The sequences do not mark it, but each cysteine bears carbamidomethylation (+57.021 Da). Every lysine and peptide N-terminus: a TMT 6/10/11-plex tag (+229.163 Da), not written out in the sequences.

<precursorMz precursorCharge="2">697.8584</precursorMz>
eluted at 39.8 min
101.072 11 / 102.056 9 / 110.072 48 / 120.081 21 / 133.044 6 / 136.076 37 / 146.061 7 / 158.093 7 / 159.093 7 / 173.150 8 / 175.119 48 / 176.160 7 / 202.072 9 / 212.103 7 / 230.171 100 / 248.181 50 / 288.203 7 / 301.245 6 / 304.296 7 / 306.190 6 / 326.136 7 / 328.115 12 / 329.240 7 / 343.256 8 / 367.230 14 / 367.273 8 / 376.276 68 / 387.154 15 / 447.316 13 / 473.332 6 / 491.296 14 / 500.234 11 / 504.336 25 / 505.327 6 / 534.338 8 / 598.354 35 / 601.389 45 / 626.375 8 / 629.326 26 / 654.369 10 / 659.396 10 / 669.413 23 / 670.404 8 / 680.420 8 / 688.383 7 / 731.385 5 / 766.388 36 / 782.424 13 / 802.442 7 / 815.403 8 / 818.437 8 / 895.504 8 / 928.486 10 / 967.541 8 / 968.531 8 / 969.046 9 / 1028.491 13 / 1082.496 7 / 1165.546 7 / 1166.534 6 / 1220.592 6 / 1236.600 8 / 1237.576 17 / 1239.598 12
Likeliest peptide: HFDWLYER
Probability: 0.98
Molecular formula: C64[13C]4H92N15[15N]O16 | Calculated mass: 1393.6982 Da | Precursor error: +2.9 ppm | Explained intensity: 39% | Bonds covered: 5 of 7 | Measured neutral mass: 1393.702 Da | Residues whose order the peaks leave open: F2-D3, Y6-E7
Identified fragments:
175.12: y(1)
766.39: y(5)
1028.49: y(7)
367.23: b(1)
629.33: b(3)
815.40: b(4)
928.49: b(5)
1220.59: b(7)
158.09: y(1)-NH3
102.06: imm E
110.07: imm H
120.08: imm F
136.08: imm Y
159.09: imm W
230.17: cleaved tag

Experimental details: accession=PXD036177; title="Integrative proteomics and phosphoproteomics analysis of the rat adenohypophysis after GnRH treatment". Biological source: Rattus norvegicus. The sample: material: adenohypophysis; multiplexed conditions: negative control and GnRH (gonadorelin) treated. The peptides come from proteins digested with trypsin. Fragmentation by HCD; spectra measured on Q Exactive HF.